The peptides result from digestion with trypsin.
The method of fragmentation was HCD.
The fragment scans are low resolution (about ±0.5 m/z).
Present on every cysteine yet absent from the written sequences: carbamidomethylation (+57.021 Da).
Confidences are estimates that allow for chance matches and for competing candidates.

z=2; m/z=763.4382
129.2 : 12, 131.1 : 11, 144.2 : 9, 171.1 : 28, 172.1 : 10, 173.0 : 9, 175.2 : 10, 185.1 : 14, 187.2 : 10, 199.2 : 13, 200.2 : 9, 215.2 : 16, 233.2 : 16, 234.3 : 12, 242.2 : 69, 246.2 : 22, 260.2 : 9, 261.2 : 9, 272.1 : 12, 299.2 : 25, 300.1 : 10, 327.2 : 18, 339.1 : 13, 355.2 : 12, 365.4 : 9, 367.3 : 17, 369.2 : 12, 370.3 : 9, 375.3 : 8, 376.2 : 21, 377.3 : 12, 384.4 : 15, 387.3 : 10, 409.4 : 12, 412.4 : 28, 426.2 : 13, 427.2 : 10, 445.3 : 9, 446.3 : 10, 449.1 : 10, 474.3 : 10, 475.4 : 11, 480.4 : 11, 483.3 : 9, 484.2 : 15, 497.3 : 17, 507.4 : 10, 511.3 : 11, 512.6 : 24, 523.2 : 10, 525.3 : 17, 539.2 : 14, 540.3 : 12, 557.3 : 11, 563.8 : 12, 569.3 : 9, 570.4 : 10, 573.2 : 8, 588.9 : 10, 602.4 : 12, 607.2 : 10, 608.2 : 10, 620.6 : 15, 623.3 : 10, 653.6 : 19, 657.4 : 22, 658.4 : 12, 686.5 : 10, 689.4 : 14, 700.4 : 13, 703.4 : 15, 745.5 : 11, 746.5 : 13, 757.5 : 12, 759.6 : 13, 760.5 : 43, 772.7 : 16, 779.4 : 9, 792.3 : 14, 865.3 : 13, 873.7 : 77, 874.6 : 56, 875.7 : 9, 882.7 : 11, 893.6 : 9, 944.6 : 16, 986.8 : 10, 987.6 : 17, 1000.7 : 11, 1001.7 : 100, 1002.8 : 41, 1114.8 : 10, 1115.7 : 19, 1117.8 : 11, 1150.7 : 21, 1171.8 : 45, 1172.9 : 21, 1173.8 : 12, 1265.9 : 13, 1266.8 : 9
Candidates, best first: {"GLALGLGALGTGVAQ[+0.9840]AR": "very strong"}
PTMs: deamidation on Q15 | Chemical formula: C66H116N20O21 | Monoisotopic mass: 1524.8624 Da | Precursor mass error: -0.4 ppm | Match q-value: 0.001 | Protein: V-type ATP synthase, K subunit (DR_0696, Q9RWH2) | Position in protein: 44-60 | Species: Deinococcus radiodurans | Residues the ladder does not order: G1-L2, G12-V13
Peak labels: {"171.1": "b2", "175.2": "y1", "242.2": "b3", "246.2": "y2", "355.2": "b4", "375.3": "y3", "384.4": "a5", "412.4": "b5", "446.3": "y4", "507.4": "b6-H2O", "525.3": "b6", "602.4": "y6", "653.6": "b8", "686.5": "y7-NH3", "703.4": "y7", "760.5": "y8", "873.7": "y9", "944.6": "y10", "1001.7": "y11", "1002.8": "y11 13C", "1114.8": "y12", "1171.8": "y13", "1172.9": "y13 13C"}